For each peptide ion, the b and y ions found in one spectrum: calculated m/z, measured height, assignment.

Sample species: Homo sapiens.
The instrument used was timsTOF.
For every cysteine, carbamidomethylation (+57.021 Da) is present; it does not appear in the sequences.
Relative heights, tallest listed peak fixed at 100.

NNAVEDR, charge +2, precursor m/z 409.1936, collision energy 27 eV
290.1459 60 y2
300.1302 59 b3
419.1885 100 y3
518.2569 86 y4
528.2413 63 b5
589.2940 29 y5
703.3369 52 y6

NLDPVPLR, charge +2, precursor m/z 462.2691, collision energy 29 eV
175.1190 6 y1
288.2030 6 y2
385.2558 9 y3
440.2140 49 b4
484.3242 100 y4
636.3351 11 b6
749.4192 5 b7

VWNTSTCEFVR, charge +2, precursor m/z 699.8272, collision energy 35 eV
286.1550 10 b2
400.1979 78 b3
421.2558 100 y3
550.2984 67 y4
710.3290 63 y5
811.3767 54 y6
898.4088 61 y7
999.4564 62 y8
1113.4994 23 y9

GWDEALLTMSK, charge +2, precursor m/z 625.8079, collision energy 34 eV
234.1448 15 y2
244.1080 33 b2
359.1350 70 b3
365.1853 23 y3
466.2330 71 y4
488.1776 25 b4
559.2147 35 b5
579.3171 79 y5
672.2988 11 b6
692.4011 60 y6
763.4382 62 y7
785.3828 17 b7
892.4808 66 y8
1007.5078 100 y9

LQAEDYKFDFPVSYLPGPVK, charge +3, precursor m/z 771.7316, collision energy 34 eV
242.1499 71 b2
497.3082 40 y5
528.8080 81 y10^2+
602.3422 59 y11^2+
629.2930 63 b10^2+
677.8193 30 b11^2+
773.4556 30 y7
797.4374 33 y14^2+
860.4876 84 y8
936.4825 51 y16^2+
959.5560 19 y9
1001.0038 100 y17^2+
1034.5067 32 b18^2+
1036.5223 65 y18^2+
1056.6088 75 y10
1110.5103 83 b9
1257.5786 53 b10

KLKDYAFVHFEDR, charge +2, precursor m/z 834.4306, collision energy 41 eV
370.2813 91 b3
419.1885 80 y3
485.3082 46 b4
566.2569 52 y4
648.3715 60 b5
703.3158 67 y5
719.4086 35 b6
802.3842 72 y6
866.4771 100 b7
949.4526 79 y7
965.5455 58 b8
1183.5531 84 y9
1298.5801 44 y10
1426.6750 89 y11